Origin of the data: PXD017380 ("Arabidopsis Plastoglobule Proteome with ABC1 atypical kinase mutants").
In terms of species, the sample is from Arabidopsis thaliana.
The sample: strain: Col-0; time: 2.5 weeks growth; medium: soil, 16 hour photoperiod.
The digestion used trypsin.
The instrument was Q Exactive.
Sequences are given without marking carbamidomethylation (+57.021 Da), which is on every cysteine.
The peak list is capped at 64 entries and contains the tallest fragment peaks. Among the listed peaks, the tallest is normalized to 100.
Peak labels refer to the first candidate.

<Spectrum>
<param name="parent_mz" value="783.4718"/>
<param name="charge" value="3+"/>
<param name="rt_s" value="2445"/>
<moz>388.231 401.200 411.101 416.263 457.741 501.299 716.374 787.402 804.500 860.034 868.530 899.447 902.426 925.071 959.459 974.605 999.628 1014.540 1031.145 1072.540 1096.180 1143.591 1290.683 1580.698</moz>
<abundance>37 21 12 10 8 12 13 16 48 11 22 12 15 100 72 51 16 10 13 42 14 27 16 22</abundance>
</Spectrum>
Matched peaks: 501.299 y5, 999.628 y10, 804.500 y15++, 868.530 y16++, 925.071 y17++, 974.605 y18++, 1031.145 y19++, 401.200 b4
Plausible peptides:
1) ASEIVLQPIREISGLIKLPGSK (low, 45%)
2) ASEIVIQPIREISGLIKLPGSK (low, 45%)
Neutral mass: 2347.394 Da